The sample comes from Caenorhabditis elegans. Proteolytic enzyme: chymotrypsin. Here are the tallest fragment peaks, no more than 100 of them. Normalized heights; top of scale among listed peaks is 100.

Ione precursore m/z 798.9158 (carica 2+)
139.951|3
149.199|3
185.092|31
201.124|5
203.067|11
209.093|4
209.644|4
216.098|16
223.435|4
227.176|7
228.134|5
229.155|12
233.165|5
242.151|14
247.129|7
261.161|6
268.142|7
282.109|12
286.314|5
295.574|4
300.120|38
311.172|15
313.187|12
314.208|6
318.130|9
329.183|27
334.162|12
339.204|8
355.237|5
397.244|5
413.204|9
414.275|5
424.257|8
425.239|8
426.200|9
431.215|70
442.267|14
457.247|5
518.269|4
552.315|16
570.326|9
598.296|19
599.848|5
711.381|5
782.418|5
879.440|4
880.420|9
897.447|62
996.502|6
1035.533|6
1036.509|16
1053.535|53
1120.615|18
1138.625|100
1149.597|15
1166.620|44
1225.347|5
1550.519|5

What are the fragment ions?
{"185.092": "internal-PS", "203.067": "internal-SD", "247.129": "y2+", "268.142": "b2-NH3+", "282.109": "internal-PSD-H2O", "300.120": "internal-PSD", "334.162": "y3+", "413.204": "y4-H2O+", "431.215": "y4+", "518.269": "b10-H2O++", "598.296": "b5+", "711.381": "b6+", "782.418": "b7+", "879.440": "b8-H2O+", "880.420": "b8-NH3+", "897.447": "b8+", "1035.533": "b10-H2O+", "1036.509": "b10-NH3+", "1053.535": "b10+", "1138.625": "a11+", "1149.597": "b11-NH3+", "1166.620": "b11+"}

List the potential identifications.
QRPTDIADVGIPSDL
Posterior probability: 0.99

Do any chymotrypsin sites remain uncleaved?
It has none.

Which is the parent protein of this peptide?
Serine/threonine-protein phosphatase (CELE_Y71G12B.30, Q4W5Q9), residues 202 to 216.

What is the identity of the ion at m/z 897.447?
The signal at m/z 897.447 corresponds to b8+, namely the first 8 residues (QRPTDIAD), charge 1+.